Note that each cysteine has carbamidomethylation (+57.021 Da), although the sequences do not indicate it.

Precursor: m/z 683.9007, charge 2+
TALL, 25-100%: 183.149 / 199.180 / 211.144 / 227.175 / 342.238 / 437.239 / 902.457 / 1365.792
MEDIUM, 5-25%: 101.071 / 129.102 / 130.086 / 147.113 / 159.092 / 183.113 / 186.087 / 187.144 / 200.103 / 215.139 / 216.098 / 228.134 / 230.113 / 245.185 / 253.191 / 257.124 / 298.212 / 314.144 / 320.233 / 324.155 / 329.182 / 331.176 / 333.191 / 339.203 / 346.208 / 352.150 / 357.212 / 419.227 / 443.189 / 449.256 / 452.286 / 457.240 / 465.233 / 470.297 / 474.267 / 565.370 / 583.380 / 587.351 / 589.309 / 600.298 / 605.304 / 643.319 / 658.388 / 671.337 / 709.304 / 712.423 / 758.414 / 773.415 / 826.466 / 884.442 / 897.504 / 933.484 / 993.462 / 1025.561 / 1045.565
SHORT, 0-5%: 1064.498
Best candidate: IIAATIENAQPIL
Estimated confidence: very strong, 99%
Modified residues: none
Elemental formula: C62H107N15O19
Calculated monoisotopic mass: 1365.7868 Da
Intensity explained: 29%
From protein: Keratin, type I cytoskeletal 16 (KRT16, P08779)
Residues whose order the peaks leave open: A4-T5
Peaks accounted for: {"Imm-Q": 101.071, "a2": 199.180, "b2": 227.175, "y2": 245.185, "b3": 298.212, "internal NAQ": 314.144, "internal QPI": 339.203, "y3": 342.238, "internal IAAT": 357.212, "internal ENAQ": 443.189, "b5-H2O": 452.286, "b5": 470.297, "b6-H2O": 565.370, "b6": 583.380, "b7": 712.423, "b8": 826.466, "b9": 897.504, "b10": 1025.561}

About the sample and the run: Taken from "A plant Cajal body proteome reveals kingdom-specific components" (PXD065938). The sample analysed here came from Nicotiana benthamiana. Sample details: material: leaf; extract: streptavidin-enriched biotinylated proteins; treatment: biotin labelling; method: Q Exactive HF, top7; pooled peak list. Cleavage enzyme: trypsin. Fragments with a clear isotope pattern were recalculated as singly charged ions.